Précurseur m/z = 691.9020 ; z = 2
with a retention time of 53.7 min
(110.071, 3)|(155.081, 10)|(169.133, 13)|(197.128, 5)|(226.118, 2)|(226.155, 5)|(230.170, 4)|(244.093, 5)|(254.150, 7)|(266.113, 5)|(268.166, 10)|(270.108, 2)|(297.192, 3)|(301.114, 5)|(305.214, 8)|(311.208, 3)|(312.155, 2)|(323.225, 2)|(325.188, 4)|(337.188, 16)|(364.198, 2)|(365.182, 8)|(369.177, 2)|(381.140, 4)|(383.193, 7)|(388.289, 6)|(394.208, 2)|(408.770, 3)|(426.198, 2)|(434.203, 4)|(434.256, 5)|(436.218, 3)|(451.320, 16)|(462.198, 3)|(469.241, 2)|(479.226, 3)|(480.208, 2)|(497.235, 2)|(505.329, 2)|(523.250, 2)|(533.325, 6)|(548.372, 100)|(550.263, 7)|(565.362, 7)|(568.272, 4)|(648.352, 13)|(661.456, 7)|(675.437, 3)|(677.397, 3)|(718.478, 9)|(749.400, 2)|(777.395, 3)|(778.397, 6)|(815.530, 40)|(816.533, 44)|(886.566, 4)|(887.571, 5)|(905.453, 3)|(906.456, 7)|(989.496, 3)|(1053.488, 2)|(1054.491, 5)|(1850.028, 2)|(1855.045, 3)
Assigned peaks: 451.320 y1, 548.372 y2, 661.456 y3, 718.478 y4, 815.530 y5, 886.566 y6, 244.093 b2, 301.114 b3, 497.235 b5, 568.272 b6, 381.140 b4-NH3, 479.226 b5-H2O, 480.208 b5-NH3, 550.263 b6-H2O, 469.241 a5, 155.081 int GP, 169.133 int PV-CO, 197.128 int PV, 226.118 int APG, 254.150 int GPV, 268.166 int PVA, 325.188 int GPVA, 305.214 whole tag
Possible sequences:
1) DQGPVAPGLPK[TMTpro], 99%
Formula: C56[13C]7H104N14[15N]2O18; Calculated mass: 1381.7890 Da; Precursor error: +0.3 ppm; Matched intensity: 56%; Bond coverage: 8 of 10; Protein: Microtubule-associated protein 6 (Map6, Q63560); Position in protein: 635-645; Organism: Rattus norvegicus

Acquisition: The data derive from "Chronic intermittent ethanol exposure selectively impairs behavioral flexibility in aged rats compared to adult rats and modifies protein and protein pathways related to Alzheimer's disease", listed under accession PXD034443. Species of origin: Rattus norvegicus. Protease used: trypsin. Recorded on Q Exactive HF.